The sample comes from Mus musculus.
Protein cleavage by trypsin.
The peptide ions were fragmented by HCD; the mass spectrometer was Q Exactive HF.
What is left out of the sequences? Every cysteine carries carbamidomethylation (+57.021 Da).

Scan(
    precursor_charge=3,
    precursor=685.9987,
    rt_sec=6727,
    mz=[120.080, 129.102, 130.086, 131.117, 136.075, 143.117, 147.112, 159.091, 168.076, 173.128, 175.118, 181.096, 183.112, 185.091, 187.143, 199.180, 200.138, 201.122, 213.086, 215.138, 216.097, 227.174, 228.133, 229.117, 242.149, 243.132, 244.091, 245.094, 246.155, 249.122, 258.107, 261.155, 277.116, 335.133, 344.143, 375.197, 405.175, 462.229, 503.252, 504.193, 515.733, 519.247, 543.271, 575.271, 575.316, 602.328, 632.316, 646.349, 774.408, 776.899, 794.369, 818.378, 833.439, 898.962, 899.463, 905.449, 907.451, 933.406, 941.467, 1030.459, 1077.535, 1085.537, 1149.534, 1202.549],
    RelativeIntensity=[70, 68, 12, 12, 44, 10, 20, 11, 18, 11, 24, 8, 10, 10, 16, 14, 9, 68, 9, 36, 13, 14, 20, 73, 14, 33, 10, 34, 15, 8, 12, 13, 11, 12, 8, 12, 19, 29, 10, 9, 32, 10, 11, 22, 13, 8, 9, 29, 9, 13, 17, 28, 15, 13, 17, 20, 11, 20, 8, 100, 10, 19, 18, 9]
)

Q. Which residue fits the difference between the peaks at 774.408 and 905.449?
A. Delta = 131.041; match: methionine (M) (residue mass 131.040).

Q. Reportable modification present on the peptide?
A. Yes; oxidation on M9.

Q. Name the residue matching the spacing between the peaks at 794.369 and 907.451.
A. Observed 113.082, residue mass 113.084, matched to leucine or isoleucine (L/I).

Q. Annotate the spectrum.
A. y1 (147.11), y2 (261.16), y3 (375.20), y4 (462.23), y5 (575.32), y6 (646.35), y7 (774.41), y8 (905.45), y10 (1149.53), y10^2+ (575.27), b2 (243.13), b4 (519.25), b6 (794.37), b7 (907.45), y1-H2O (129.10), y1-NH3 (130.09), y10-CH4SO (1085.54), y10-CH4SO^2+ (543.27), a2 (215.14), internal-FEQ (405.18), internal-PM[+15.9949]MQ (504.19), Imm-F (120.08)

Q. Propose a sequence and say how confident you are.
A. IEFEQFLPM[+15.9949]MQAISNNK
Estimated probability: 0.95
Could also be: nothing close

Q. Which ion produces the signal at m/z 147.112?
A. The peak at m/z 147.112 is the ion y1, which here means the last residue (K), charge 1+.

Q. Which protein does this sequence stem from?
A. Myosin light chain 1/3, skeletal muscle isoform (Myl1, P05977), residues 102 to 118.